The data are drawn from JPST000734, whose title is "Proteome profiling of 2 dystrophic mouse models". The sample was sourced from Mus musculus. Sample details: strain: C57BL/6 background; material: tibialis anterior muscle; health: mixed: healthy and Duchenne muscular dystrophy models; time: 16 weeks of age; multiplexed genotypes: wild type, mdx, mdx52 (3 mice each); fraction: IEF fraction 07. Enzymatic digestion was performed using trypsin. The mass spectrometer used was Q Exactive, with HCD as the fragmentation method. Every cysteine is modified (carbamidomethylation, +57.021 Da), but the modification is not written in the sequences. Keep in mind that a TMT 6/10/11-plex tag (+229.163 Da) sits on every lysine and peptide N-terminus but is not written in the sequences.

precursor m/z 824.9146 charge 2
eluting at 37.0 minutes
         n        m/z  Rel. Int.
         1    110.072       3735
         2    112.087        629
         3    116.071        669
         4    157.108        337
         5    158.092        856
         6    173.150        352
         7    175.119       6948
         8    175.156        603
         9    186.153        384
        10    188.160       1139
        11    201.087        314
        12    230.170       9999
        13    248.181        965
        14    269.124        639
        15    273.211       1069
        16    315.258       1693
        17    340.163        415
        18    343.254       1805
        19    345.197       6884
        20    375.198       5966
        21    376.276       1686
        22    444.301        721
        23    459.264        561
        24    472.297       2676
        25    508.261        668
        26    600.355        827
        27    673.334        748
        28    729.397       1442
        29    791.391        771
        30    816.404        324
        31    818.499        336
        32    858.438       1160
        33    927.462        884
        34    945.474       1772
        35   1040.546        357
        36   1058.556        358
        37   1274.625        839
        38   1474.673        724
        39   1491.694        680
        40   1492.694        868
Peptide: LEQEESLTDAER, probability 99%
PTMs: only the fixed ones | Precursor mass error: -0.5 ppm | Matched intensity: 64% | Cleavages seen: 9 of 11 | Source protein: Tight junction-associated protein 1 (Tjap1, Q9DCD5) | Taxon: Mus musculus | Observed mass: 1647.815 Da | Stretches of unproven order: T8-D9, A10-E11
Interpreted peaks: {"230.170": "cleaved tag", "175.119": "y1", "375.198": "y3", "472.297": "b2", "343.254": "b1", "945.474": "b6", "315.258": "a1", "729.397": "b4", "858.438": "b5", "927.462": "b6-H2O", "158.092": "y1-NH3", "1274.625": "b9", "600.355": "b3", "791.391": "y7", "444.301": "a2", "112.087": "R-NH3 immonium", "1058.556": "b7", "1040.546": "b7-H2O", "157.108": "y1-H2O", "816.404": "p-NH3²⁺", "201.087": "internal AE"}